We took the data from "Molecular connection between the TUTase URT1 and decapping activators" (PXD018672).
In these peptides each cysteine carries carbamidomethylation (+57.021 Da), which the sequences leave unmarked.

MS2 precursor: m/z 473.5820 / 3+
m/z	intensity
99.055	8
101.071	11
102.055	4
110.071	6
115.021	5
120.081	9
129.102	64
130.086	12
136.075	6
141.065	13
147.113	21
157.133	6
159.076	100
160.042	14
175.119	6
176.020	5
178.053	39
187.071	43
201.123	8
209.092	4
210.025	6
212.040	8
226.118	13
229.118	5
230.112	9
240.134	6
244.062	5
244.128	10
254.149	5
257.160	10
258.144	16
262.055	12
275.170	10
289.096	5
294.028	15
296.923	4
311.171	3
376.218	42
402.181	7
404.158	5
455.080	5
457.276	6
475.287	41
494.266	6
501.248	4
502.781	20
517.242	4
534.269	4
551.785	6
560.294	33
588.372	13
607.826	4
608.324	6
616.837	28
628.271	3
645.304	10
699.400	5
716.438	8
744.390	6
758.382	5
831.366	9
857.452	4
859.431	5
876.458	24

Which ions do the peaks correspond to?
147.113 is y1, 275.170 is y2, 376.218 is y3, 475.287 is y4, 588.372 is y5, 876.458 is y7, 502.781 is y8^2, 560.294 is y9^2, 616.837 is y10^2, 187.071 is b2, 831.366 is b7, 129.102 is y1-18, 130.086 is y1-17, 257.160 is y2-18, 258.144 is y2-17, 457.276 is y4-18, 699.400 is y6-17, 859.431 is y7-17, 494.266 is y8-17^2, 551.785 is y9-17^2, 607.826 is y10-18^2, 608.324 is y10-17^2, 159.076 is a2, 201.123 is int(VT), 229.118 is int(LD), 230.112 is int(TQ), 244.128 is int(DK), 289.096 is int(CQ), 402.181 is int(CQI), 404.158 is int(DKC), 501.248 is int(CQIV), 517.242 is int(LDKC), 101.071 is imm(Q)

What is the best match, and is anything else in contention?
DALDKCQIVTQK, probability 0.99

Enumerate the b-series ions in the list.
b2 and b7.